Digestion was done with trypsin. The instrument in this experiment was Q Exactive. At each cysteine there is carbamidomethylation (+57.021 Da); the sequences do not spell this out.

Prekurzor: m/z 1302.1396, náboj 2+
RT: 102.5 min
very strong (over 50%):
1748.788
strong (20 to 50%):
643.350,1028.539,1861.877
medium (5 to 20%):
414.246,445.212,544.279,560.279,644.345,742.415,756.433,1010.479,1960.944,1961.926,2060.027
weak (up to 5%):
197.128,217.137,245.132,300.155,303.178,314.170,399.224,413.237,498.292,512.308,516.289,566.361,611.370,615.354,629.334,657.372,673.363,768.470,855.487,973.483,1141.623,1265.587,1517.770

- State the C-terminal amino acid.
  Arginine, symbol R.

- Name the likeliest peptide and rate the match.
  MLAEVVVLPQEEYENWIQEQR
Assignment confidence: 99%

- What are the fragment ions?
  [(303.178, "y2"), (560.279, "y4"), (673.363, "y5"), (973.483, "y7"), (1265.587, "y9"), (1748.788, "y13"), (1861.877, "y14"), (1960.944, "y15"), (2060.027, "y16"), (245.132, "b2"), (445.212, "b4"), (544.279, "b5"), (643.350, "b6"), (742.415, "b7"), (855.487, "b8"), (217.137, "a2"), (516.289, "a5"), (615.354, "a6"), (300.155, "internal-AEV"), (314.170, "internal-LAE"), (399.224, "internal-AEVV"), (413.237, "internal-LAEV")]

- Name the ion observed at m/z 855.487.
  It is b8 at m/z 855.487: the first 8 residues (MLAEVVVL), charge 1+.